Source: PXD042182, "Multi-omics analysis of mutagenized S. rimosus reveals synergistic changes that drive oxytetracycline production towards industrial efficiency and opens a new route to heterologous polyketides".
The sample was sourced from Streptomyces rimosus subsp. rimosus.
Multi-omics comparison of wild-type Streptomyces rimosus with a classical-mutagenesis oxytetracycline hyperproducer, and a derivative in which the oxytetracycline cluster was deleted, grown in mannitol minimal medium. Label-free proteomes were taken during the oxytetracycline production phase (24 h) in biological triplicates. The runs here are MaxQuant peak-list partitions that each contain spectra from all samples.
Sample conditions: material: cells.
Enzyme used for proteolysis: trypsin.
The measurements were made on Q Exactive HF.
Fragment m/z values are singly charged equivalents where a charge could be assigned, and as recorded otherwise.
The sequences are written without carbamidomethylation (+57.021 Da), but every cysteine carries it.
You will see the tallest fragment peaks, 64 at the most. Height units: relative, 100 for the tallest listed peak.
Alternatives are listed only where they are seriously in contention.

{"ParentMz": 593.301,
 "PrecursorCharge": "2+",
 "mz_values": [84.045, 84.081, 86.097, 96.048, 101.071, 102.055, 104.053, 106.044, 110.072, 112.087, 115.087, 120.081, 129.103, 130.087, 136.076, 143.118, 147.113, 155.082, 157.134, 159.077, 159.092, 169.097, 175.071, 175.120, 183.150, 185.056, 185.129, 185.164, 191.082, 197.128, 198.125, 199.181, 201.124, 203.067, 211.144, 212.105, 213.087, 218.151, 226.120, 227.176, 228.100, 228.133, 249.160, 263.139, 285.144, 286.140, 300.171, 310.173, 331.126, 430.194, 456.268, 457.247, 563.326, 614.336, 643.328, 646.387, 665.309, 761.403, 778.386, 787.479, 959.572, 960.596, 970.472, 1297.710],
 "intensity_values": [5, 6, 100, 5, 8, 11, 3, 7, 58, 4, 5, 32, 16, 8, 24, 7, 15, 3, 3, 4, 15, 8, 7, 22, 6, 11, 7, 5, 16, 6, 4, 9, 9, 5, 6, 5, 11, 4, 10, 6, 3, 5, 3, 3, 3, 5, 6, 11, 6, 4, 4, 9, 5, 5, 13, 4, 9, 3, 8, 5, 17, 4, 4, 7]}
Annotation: {"84.081": "imm. K-NH3", "86.097": "imm. L/I", "120.081": "imm. F", "129.103": "y1-H2O", "130.087": "y1-NH3", "136.076": "imm. Y", "147.113": "y1", "159.077": "internal SA", "159.092": "imm. W", "175.071": "a2", "185.056": "b2-H2O", "203.067": "b2", "228.133": "internal AGV", "300.171": "internal LW", "331.126": "b4", "430.194": "b5", "457.247": "y3", "643.328": "y4"}
Putative peptide: DSAGVLWFYK (prob. 99%)
PTMs: none
Calculated monoisotopic mass: 1184.5866 Da
Bond coverage: 6 of 9
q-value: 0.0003
Protein match: VCBS repeat-containing protein (SRIMR7_07500, A0ABY3YVY3)
Location: 610-619
Order not fixed by the main ion series: D1-S2, A3-G4, F8-Y9